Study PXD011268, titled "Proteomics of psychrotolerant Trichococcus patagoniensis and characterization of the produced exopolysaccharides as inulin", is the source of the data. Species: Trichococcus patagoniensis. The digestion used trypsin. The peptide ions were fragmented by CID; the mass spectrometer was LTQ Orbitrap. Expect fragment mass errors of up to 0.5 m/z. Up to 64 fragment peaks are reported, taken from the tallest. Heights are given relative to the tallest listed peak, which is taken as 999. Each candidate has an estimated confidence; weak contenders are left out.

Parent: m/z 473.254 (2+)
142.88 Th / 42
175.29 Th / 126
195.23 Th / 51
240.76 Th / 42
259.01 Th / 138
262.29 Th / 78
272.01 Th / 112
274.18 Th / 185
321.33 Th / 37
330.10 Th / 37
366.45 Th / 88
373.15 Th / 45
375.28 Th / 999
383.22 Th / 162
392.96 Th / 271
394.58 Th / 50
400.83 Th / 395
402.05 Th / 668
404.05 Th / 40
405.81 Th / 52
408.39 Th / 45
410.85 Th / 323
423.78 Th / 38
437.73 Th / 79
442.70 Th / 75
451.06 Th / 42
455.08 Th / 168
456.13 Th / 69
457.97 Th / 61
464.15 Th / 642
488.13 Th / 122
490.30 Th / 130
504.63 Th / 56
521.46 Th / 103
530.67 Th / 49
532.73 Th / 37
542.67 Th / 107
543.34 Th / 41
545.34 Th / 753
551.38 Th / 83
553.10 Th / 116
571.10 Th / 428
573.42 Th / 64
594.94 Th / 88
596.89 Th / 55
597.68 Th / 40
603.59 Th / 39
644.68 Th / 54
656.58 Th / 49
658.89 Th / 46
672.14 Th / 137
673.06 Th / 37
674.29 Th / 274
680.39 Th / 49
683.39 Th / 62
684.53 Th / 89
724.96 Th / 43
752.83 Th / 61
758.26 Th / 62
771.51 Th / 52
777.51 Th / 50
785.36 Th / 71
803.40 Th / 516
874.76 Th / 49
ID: AAEEGITVR (firm, 99%)
Modifications: none; Elemental formula: C39H68N12O15; Monoisotopic mass: 944.4927 Da; Intensity explained: 59%; Bonds covered: 7 of 8; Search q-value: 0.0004; Species: Trichococcus patagoniensis; Observed mass: 944.493 Da; Order not shown by the fragments: none
Identified fragments:
y1 175.29
y2 274.18
y3 375.28
y4 488.13
y5 545.34
y6 674.29
y7 803.40
y7(2+) 402.05
b2 142.88
b3 272.01
b5 457.97
b6 571.10
b7 672.14
y7-H2O 785.36
b4-H2O 383.22
b6-H2O 553.10
parent-H2O(2+) 464.15
b7 M+1 673.06